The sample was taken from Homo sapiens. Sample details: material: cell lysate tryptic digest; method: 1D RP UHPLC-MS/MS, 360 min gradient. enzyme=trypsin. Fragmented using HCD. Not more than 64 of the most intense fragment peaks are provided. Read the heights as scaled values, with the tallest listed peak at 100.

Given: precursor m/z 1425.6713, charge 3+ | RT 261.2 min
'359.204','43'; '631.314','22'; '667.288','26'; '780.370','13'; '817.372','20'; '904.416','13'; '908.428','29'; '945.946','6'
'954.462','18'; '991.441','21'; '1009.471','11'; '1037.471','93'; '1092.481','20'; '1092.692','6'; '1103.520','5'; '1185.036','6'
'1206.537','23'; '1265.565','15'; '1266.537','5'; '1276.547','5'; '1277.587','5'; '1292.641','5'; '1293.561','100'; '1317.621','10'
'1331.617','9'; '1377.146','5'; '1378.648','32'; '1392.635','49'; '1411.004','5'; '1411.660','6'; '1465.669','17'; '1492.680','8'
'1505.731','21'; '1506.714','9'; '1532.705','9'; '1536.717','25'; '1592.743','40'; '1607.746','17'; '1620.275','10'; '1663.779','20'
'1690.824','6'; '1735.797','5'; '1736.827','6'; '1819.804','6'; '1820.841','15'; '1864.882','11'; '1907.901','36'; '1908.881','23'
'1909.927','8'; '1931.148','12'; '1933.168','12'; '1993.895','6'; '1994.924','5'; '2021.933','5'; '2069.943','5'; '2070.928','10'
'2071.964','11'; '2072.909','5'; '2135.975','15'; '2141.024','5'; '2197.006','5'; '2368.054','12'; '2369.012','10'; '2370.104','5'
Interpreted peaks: 359.204 (y3), 631.314 (y6), 817.372 (y8), 904.416 (y9), 991.441 (y10), 1092.481 (y11), 1206.537 (y12), 1293.561 (y13), 1392.635 (y14), 1505.731 (y15), 1592.743 (y16), 1663.779 (y17), 1907.901 (y19), 954.462 (y19^2), 2021.933 (y20), 2135.975 (y22), 667.288 (b5), 780.370 (b6), 908.428 (b7), 1037.471 (b8), 1265.565 (b10), 1378.648 (b11), 1465.669 (b12), 1536.717 (b13), 1607.746 (b14), 1735.797 (b15), 1864.882 (b16), 2197.006 (b19), 2368.054 (b21), 1276.547 (y13-17), 945.946 (y19-17^2), 1377.146 (b25-17^2), 1009.471 (a8)
Call: RMYTDIQEPMLSAAQEQFGGNPFASLVSNTSSGEGSQPSR
How sure: 99%
Runners-up: none found
Modified residues: none | Formula: C180H280N52O65S2 | Precursor mass error: +6.5 ppm | Explained intensity: 76% | Cleavages seen: 27 of 39 | Protein match: Ubiquilin-1 (UBQLN1, Q9UMX0) | Precursor neutral mass: 4273.992 Da | Stretches of unproven order: R1-D5, P9-M10, Q17-F18, P22-F23, G33-E34, G35-Q37, P38-R40